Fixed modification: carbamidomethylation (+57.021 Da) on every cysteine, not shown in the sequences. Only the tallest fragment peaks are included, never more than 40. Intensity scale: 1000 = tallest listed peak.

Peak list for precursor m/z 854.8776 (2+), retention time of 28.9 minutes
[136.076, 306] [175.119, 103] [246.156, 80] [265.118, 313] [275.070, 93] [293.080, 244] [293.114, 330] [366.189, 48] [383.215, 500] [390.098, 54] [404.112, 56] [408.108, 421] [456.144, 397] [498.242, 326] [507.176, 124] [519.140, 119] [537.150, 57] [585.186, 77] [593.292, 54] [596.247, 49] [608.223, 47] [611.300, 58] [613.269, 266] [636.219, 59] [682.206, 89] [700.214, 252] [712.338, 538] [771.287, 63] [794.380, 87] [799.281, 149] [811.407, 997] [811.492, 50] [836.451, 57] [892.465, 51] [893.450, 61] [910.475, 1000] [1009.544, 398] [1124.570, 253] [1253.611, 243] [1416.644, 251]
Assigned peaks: 175.119 -> y1, 246.156 -> y2, 383.215 -> y3, 498.242 -> y4, 613.269 -> y5, 712.338 -> y6, 811.407 -> y7, 910.475 -> y8, 1009.544 -> y9, 1124.570 -> y10, 1253.611 -> y11, 1416.644 -> y12, 293.114 -> b2, 456.144 -> b3, 585.186 -> b4, 700.214 -> b5, 799.281 -> b6, 366.189 -> y3-NH3, 596.247 -> y5-NH3, 794.380 -> y7-NH3, 892.465 -> y8-H2O, 893.450 -> y8-NH3, 682.206 -> b5-H2O, 265.118 -> a2, 771.287 -> a6, 275.070 -> EM(+31.99)-H2O internal, 293.080 -> EM(+31.99) internal, 390.098 -> M(+31.99)ED-H2O internal, 408.108 -> M(+31.99)ED internal, 507.176 -> M(+31.99)EDV internal, 537.150 -> EM(+31.99)ED internal, 136.076 -> Y immonium
Best candidate: YEM(+31.99)EDVVVVDDHAR
Est. probability: 0.90
Alternatives: none close
Molecular formula: C71H109N19O28S
Precursor mass error: -0.2 ppm
Explained intensity: 94%
Bonds covered: 12 of 13
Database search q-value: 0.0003
Protein: succinate dehydrogenase (sdhA, A0A0S3UKA6)
Residues: 191-204
Precursor neutral mass: 1707.741 Da

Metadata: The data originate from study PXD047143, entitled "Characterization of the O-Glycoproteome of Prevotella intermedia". Taxon: Prevotella intermedia ATCC 25611 = DSM 20706. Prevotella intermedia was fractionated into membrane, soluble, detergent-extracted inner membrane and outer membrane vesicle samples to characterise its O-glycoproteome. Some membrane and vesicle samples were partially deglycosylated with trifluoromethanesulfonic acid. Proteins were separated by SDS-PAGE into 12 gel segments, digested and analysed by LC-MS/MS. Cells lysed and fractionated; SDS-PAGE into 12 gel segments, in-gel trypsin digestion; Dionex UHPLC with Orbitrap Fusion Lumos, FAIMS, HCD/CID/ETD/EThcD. The sample: strain: ATCC 25611. The peptides come from proteins digested with trypsin. The instrument was Orbitrap Fusion Lumos.